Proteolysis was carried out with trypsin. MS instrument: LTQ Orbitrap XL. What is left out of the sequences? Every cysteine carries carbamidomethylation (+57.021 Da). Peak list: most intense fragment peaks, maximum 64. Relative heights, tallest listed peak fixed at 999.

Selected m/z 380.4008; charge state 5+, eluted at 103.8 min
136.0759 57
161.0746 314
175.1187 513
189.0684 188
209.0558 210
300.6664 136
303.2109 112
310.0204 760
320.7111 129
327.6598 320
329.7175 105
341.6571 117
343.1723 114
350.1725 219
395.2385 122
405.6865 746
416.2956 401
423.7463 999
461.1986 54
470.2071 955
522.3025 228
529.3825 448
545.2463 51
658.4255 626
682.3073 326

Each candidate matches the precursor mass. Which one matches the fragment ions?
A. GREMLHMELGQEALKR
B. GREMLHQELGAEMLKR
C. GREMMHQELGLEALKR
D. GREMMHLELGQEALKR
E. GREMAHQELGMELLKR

(E)
Ion types: b and y; matched: 5 for A, 4 for B, 4 for C, 5 for D and 14 for E.

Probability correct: 0.99
Interpreted peaks: 175.12 is y(1); 303.21 is y(2); 416.30 is y(3); 529.38 is y(4); 658.43 is y(5); 329.72 is y(5)++; 395.24 is y(6)++; 423.75 is y(7)++; 343.17 is b(3); 545.25 is b(5); 682.31 is b(6); 341.66 is b(6)++; 405.69 is b(7)++; 470.21 is b(8)++; 320.71 is y(5)-H2O++; 461.20 is b(8)-H2O++; 161.07 is internal GM-CO; 189.07 is internal GM